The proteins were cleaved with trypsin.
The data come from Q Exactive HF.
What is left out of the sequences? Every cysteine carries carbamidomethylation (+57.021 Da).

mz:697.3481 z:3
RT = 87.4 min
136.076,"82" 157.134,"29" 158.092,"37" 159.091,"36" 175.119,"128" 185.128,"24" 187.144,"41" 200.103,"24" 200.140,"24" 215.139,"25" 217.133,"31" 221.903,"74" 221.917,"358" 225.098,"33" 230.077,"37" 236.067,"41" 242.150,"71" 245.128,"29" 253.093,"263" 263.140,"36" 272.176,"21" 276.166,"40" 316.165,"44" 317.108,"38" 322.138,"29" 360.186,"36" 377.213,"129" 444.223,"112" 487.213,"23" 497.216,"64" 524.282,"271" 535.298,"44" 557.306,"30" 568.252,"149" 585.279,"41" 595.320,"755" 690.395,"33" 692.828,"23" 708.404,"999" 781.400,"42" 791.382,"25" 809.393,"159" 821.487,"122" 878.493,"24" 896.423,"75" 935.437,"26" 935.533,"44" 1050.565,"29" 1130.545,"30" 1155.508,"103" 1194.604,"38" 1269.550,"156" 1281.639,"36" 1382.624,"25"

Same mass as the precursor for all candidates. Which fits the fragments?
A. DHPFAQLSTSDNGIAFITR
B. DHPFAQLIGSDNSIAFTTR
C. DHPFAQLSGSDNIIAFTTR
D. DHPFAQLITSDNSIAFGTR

C, sequence DHPFAQLSGSDNIIAFTTR.

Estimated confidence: 99%
What each peak is: 157.134 = IA-CO internal | 158.092 = y1-NH3 | 175.119 = y1 | 185.128 = IA internal | 200.103 = AQ internal | 217.133 = PF-CO internal | 225.098 = a2 | 230.077 = DN internal | 242.150 = QL internal | 245.128 = PF internal | 253.093 = b2 | 276.166 = y2 | 316.165 = PFA internal | 317.108 = SDN internal | 360.186 = y3-NH3 | 377.213 = y3 | 444.223 = PFAQ internal | 497.216 = b4 | 524.282 = y4 | 557.306 = PFAQL internal | 568.252 = b5 | 595.320 = y5 | 690.395 = y6-H2O | 708.404 = y6 | 781.400 = a7 | 791.382 = b7-H2O | 809.393 = b7 | 821.487 = y7 | 896.423 = b8 | 935.437 = b9-H2O | 935.533 = y8 | 1050.565 = y9 | 1155.508 = b11 | 1194.604 = y11 | 1269.550 = b12 | 1281.639 = y12 | 1382.624 = b13